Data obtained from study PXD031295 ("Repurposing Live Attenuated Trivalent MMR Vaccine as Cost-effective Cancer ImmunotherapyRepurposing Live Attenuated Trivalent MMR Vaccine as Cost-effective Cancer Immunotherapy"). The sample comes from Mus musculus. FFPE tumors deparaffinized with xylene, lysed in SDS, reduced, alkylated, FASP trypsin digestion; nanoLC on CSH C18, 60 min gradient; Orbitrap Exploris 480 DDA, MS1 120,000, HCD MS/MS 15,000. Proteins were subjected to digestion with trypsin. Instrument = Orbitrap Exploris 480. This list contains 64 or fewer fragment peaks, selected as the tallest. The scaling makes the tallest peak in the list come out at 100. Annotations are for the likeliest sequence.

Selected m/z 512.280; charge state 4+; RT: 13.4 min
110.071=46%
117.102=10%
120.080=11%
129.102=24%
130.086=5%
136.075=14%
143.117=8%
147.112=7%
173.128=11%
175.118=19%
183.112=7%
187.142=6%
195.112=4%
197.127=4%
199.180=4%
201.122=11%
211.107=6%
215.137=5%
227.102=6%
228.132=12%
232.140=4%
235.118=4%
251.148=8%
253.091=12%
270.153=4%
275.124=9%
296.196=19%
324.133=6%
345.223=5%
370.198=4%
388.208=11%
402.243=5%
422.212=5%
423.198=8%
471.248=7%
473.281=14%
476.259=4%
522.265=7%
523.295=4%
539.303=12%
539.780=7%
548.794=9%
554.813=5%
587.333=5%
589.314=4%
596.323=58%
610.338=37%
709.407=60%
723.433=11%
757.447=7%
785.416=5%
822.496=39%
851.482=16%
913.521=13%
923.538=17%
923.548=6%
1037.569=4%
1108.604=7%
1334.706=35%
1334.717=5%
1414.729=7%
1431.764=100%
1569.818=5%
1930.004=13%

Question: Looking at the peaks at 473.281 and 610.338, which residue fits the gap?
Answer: The distance between the peaks is 137.057, which fits the residue mass of histidine (H), 137.059.

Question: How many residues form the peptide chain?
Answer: Its length is 18 residues.

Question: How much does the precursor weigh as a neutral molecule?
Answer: Evaluating 4 × (m/z − 1.00728) gives 2045.091 Da.

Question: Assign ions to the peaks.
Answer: 175.118 = y1 | 345.223 = y3 | 473.281 = y4 | 610.338 = y5 | 851.482 = y7 | 1037.569 = y9 | 1108.604 = y10 | 554.813 = y10²⁺ | 1334.717 = y12 | 1431.764 = y13 | 228.132 = b2 | 1414.729 = y13-NH3 | 1930.004 = y17-NH3 | 211.107 = b2-NH3 | 539.780 = b10-H2O²⁺ | 589.314 = b11-H2O²⁺ | 388.208 = internal IHH | 110.071 = imm. H

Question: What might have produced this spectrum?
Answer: VQIHHPPEASVQIHQVAR 99%